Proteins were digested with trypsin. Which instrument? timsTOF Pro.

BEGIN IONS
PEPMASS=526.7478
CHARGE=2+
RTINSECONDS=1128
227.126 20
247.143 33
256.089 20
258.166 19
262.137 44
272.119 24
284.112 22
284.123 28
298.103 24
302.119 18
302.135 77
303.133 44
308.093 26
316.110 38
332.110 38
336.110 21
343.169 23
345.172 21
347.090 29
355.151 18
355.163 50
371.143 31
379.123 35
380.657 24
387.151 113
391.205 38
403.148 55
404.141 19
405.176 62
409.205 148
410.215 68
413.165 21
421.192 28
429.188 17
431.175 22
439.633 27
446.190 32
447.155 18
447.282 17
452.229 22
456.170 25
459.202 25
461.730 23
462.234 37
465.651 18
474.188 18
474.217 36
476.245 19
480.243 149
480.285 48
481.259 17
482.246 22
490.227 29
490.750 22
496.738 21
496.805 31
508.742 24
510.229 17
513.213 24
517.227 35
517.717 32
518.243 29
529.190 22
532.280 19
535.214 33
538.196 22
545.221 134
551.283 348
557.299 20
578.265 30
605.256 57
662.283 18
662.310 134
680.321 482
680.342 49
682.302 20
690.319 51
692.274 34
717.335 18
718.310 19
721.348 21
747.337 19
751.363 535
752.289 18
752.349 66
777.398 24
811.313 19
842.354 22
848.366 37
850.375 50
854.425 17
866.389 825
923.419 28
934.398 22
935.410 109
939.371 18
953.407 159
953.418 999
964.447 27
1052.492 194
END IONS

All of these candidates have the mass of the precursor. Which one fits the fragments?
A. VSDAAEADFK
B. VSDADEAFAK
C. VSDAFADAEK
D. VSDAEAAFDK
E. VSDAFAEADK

D, i.e. VSDAEAAFDK. Tally of matched b and y ions: 7 for A, 5 for B, 5 for C, 9 for D and 6 for E.

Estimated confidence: 99%
Peak identities:
262.137 y2
284.123 b3-H2O
298.103 internal DAE-H2O
302.135 b3
316.110 internal DAE
355.163 b4-H2O
387.151 internal DAEA
391.205 y3-H2O
403.148 internal SDAE
405.176 internal AAFD
409.205 y3
462.234 y4-H2O
480.243 y4
518.243 precursor-NH3++
551.283 y5
662.310 y6-H2O
680.321 y6
751.363 y7
848.366 y8-H2O
866.389 y8
935.410 y9-H2O
953.418 y9
1052.492 precursor